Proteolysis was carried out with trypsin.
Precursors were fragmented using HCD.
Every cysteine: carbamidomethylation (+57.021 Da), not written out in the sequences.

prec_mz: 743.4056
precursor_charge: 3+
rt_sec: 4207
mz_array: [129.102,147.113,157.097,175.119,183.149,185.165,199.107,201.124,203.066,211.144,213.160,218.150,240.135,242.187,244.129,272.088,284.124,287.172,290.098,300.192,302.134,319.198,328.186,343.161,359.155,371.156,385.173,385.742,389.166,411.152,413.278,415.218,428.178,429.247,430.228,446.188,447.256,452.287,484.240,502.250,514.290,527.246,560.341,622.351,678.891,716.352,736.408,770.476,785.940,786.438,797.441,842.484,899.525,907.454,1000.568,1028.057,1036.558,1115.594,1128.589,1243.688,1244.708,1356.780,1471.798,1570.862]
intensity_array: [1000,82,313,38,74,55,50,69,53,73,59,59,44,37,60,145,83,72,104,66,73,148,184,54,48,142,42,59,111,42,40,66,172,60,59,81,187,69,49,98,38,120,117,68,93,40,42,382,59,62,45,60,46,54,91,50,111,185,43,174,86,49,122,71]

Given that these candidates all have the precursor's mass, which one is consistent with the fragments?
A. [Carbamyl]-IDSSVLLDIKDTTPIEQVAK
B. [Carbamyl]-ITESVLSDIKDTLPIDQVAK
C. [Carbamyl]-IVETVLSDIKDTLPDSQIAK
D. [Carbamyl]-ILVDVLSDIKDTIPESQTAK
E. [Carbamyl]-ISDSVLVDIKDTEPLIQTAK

Option E. Matched ions (b and y): 9 for A, 4 for B, 4 for C, 6 for D and 24 for E.

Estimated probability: 99%
Peak annotations: 129.102 a1; 770.476 y7; 157.097 b1; 447.256 y4; 1115.594 y10; 328.186 int LVD; 1243.688 y11; 428.178 b4-H2O; 319.198 y3; 272.088 int SDS-H2O; 1471.798 y13; 527.246 b5-H2O; 560.341 y5; 389.166 int SDSV; 1036.558 y19 2+; 290.098 int SDS; 678.891 y12 2+; 1000.568 y9; 284.124 int DSV-H2O; 147.113 y1; 446.188 b4; 183.149 int PL-CO; 302.134 int DSV; 211.144 int PL; 1570.862 y14; 201.124 y2-NH3; 452.287 int PLIQ; 622.351 y11 2+; 300.192 int SVL; 415.218 int DSVL; 786.438 y14 2+ 13C; 842.484 y15 2+; 244.129 b2; 429.247 y4-H2O; 385.742 y7 2+; 430.228 y4-NH3; 785.940 y14 2+; 218.150 y2; 213.160 int VL; 185.165 int VL-CO; 203.066 int SD; 1028.057 y19-NH3 2+; 1356.780 y12; 359.155 b3; 899.525 y8; 736.408 y13 2+; 242.187 int IK